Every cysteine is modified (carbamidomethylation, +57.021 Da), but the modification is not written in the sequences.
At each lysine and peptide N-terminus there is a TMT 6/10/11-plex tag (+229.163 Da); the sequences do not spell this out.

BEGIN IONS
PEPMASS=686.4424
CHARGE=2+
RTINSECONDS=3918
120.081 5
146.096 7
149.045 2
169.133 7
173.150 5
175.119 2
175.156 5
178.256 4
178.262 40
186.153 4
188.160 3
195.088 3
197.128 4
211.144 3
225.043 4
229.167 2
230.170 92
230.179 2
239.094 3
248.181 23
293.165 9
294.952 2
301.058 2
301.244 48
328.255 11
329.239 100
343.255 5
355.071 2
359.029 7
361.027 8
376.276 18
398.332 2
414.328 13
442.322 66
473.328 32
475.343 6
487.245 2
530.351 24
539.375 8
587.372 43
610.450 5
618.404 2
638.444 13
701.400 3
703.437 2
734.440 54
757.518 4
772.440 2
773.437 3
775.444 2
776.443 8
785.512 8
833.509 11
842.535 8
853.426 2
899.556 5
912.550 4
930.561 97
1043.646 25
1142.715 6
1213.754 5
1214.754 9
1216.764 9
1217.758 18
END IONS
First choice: VLPVFGGPK
Confidence: confident
Modifications: only the fixed ones
Elemental formula: C61[13C]8H112N12[15N]2O14
Monoisotopic mass: 1370.8692 Da
Error: +0.8 ppm
Intensity explained: 74%
Backbone bonds with an ion: 8 of 8
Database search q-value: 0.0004
Precursor neutral mass: 1370.870 Da
Stretches of unproven order: none
Peak identities: {"376.276": "y1", "473.328": "y2", "530.351": "y3", "587.372": "y4", "734.440": "y5", "833.509": "y6", "930.561": "y7", "1043.646": "y8", "329.239": "b1", "442.322": "b2", "539.375": "b3", "638.444": "b4", "785.512": "b5", "842.535": "b6", "899.556": "b7", "301.244": "a1", "414.328": "a2", "610.450": "a4", "757.518": "a5", "169.133": "internal PV-CO", "197.128": "internal PV", "211.144": "internal LP", "120.081": "immonium F", "230.170": "tag ion"}

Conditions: The sample was obtained from Cricetulus griseus. Conditions of this sample: tmt channels: CHO-K1-IgG cells, CHL-YN-IgG cells, lung tissue (triplicates); fraction: 23. Proteins were digested with trypsin. Mass spectrometer: Orbitrap Fusion Lumos. Fragmentation method: HCD.